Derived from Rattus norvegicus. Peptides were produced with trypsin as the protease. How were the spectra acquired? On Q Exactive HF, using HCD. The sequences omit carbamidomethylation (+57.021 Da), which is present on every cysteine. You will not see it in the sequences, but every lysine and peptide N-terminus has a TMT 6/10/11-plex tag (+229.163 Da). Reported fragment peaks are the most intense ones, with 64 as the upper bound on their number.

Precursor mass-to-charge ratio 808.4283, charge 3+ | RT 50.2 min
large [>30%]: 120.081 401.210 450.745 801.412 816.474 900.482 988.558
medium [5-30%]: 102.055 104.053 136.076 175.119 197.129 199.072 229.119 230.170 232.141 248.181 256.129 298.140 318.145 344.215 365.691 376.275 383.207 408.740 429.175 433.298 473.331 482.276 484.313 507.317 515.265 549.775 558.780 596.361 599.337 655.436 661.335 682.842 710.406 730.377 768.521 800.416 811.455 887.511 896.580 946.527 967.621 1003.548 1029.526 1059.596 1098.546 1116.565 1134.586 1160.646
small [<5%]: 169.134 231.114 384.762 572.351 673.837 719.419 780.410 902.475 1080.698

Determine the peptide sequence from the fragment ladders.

The 3+ precursor ion, m/z 808.4283, has neutral mass 2422.263 Da.

y series (read from the C-terminus; start 19.018, water plus a proton):
y1 175.119: +156.101 = R
y2 232.141: +57.022 = G
y ion 572.351: +340.210 = an unresolved gap
y ion 719.419: +147.068 = F
y ion 816.474: +97.055 = P
y ion 887.511: +71.037 = A
y ion 988.558: +101.047 = T
y ion 1059.596: +71.038 = A
y ion 1160.646: +101.050 = T
Difference between MH+ and the last y ion: 1262.62 = an unresolved gap

b series, read from the N-terminus, beginning at a proton (1.007):
b1 344.215: +343.208 = N with the terminal +229.16
b ion 599.337: +255.122 = an unresolved gap
b ion 730.377: +131.040 = M
b ion 801.412: +71.035 = A
b ion 900.482: +99.070 = V
b ion 1029.526: +129.044 = E
b ion 1116.565: +87.039 = S

b 1116.565 plus y 1160.646 differs from the neutral mass plus two protons by 147.07 = F

What the steps support is N<255.122>MAVESFTATAPF<340.210>GR; they leave the rest open.

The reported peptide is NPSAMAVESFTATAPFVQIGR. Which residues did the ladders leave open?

- PSA: calculated 255.122, observed 255.122
- VQI: calculated 340.211, observed 340.210
Its calculated mass is 2422.252 Da, and the precursor gives 2422.263.

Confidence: almost certain, 99%
Assigned peaks: y7 816.474 | b6 801.412 | immonium F 120.081 | y9 988.558 | b7 900.482 | b5 730.377 | y8 887.511 | b8 1029.526 | y10 1059.596 | b4 599.337 | y11 1160.646 | b9-H2O 1098.546 | whole tag 230.170 | b9 1116.565 | b1 344.215 | immonium M 104.053 | y2 232.141 | int(VE) 229.119 | y7 2+ 408.740 | int(PSA) 256.129 | y1 175.119 | immonium E 102.055 | y6 719.419 | y5 572.351